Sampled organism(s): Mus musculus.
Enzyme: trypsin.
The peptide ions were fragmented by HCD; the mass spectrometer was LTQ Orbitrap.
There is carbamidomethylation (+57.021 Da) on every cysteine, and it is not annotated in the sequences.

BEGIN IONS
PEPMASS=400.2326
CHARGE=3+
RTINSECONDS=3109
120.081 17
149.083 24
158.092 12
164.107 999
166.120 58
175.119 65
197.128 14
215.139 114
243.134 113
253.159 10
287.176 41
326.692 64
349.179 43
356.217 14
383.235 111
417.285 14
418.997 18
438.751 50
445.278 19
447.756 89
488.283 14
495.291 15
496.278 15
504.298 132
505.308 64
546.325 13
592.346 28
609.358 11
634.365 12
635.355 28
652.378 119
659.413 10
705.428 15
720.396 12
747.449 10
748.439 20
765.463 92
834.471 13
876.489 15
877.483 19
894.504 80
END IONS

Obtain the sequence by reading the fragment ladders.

The precursor m/z of 400.2326 at charge 3+ translates to a neutral mass of 1197.676 Da.

y series, C-terminal residue first, counted from water plus a proton (19.018):
y1 175.119: +156.101 = R
y3 349.179: +174.060 = a gap consistent with S + S
y4 505.308: +156.129 = K(+28.03)
y5 652.378: +147.070 = F
y6 765.463: +113.085 = L/I
y7 894.504: +129.041 = E
From the last y ion to the whole peptide (MH+): 304.18 = a stretch that the mass alone does not identify

What the steps support is [304.18 Da]ELFK[+28.0313][174.060 Da]R; they leave the rest open. L is written for L/I.

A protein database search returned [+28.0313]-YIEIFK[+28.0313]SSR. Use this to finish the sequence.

304.18 Da is [+28.0313]-YI, whose residues add up to 304.179.
174.060 Da is SS, whose residues add up to 174.064.
Calculated mass 1197.676 Da; observed 1197.676 Da.

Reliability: 90%
Fragment assignments: y1 +R (175.119) | y3 +SS (349.179) | y4 +K[+28.0313] (505.308) | y4^2 (253.159) | y5 +F (652.378) | y5^2 (326.692) | y6 +I (765.463) | y6^2 (383.235) | y7 +E (894.504) | y7^2 (447.756) | y8^2 +I (504.298) | y1-17 (158.092) | y4-17 (488.283) | y5-18 (634.365) | y5-17 (635.355) | y6-18 (747.449) | y6-17 (748.439) | y7-18 (876.489) | y7-17 (877.483) | y7-18^2 (438.751) | y8-18^2 (495.291) | b2-18 (287.176) | a1 (164.107) | int. IE-28 (215.139) | int. IE (243.134) | int. IEI (356.217) | int. IFK[+28.0313] (417.285) | int. EIFK[+28.0313] (546.325) | imm F (120.081)